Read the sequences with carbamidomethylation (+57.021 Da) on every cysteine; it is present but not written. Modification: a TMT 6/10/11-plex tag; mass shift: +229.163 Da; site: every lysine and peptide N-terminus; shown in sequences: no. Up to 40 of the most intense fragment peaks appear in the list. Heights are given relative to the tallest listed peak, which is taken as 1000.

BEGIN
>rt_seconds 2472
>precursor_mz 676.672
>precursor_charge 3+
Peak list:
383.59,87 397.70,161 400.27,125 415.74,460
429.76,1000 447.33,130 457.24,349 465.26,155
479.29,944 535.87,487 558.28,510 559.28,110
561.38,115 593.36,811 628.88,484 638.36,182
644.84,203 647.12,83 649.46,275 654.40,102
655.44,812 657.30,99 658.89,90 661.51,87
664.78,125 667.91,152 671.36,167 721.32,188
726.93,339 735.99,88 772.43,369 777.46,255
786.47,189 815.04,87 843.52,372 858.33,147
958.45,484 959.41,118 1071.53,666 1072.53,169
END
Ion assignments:
mz,ion
400.27,y4
429.76,b5 2+
457.24,y5
479.29,b6 2+
535.87,b7 2+
558.28,y6
559.28,y6 M+1
593.36,b8 2+
628.88,b9 2+
654.40,y13 2+ or y7-NH3
671.36,y7
721.32,b4
726.93,b11-H2O 2+
735.99,b11 2+
772.43,y8
777.46,b12-H2O 2+
786.47,b12 2+
815.04,b13 2+
843.52,b14 2+ or y9
858.33,b5
958.45,y10
959.41,y10 M+1
1071.53,y11
1072.53,y11 M+1
Suggested sequence: M[Oxidation]DNDHVIDATLTGGPAR (99%)
Formula: C81[13C]4H139N24[15N]O30S | Calculated monoisotopic mass: 2026.9945 Da | Share of listed intensity explained: 73% | Bond coverage: 10 of 16 | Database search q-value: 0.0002 | Organism: Homo sapiens | Residues whose order the peaks leave open: M1-D4, G14-R17

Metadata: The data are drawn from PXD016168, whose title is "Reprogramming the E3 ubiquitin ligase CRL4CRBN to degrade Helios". Sampled organism(s): Homo sapiens. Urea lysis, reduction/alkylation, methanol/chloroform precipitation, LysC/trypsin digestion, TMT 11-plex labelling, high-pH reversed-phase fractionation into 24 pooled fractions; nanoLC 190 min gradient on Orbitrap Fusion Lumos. Digest: trypsin. MS2 spectra: CID, acquired on Orbitrap Fusion Lumos. Fragments were measured at unit resolution, so match them within 0.5 m/z.